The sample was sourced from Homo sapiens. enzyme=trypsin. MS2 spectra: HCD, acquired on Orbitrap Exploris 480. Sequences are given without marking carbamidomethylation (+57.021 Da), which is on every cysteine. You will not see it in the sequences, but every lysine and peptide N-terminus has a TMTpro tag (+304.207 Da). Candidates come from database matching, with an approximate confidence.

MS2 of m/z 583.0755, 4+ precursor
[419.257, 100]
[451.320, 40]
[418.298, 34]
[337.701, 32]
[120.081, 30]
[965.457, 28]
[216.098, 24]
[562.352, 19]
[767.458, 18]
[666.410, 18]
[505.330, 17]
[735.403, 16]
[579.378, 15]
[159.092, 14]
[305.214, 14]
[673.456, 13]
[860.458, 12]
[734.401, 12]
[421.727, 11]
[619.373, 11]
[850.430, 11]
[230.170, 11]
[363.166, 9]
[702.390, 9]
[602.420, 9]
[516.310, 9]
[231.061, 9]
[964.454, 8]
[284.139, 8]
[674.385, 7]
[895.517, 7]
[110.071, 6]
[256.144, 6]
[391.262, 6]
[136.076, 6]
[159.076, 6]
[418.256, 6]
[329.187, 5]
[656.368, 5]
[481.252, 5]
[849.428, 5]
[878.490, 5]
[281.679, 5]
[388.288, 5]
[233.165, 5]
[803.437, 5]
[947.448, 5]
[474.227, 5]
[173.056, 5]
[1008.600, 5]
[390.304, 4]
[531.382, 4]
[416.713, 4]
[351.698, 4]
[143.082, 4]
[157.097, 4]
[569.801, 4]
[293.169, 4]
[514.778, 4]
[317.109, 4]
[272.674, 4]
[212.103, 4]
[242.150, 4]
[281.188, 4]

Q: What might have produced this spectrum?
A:
1. NPWTGVSQFLQTSQK (99%)

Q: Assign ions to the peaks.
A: 451.320 -> y1 | 579.378 -> y2 | 666.410 -> y3 | 767.458 -> y4 | 895.517 -> y5 | 1008.600 -> y6 | 419.257 -> b1 | 516.310 -> b2 | 702.390 -> b3 | 803.437 -> b4 | 860.458 -> b5 | 562.352 -> y2-NH3 | 281.679 -> y2-NH3(2+) | 878.490 -> y5-NH3 | 391.262 -> a1 | 157.097 -> int GV | 159.076 -> int TG | 216.098 -> int SQ | 242.150 -> int LQ | 256.144 -> int PW-CO | 284.139 -> int PW | 363.166 -> int SQF | 120.081 -> immonium F | 159.092 -> immonium W | 305.214 -> cleaved tag

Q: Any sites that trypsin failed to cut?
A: There are none.

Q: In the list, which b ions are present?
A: b1, b2, b3, b4 and b5.

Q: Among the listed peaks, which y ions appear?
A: y1, y2, y3, y4, y5 and y6.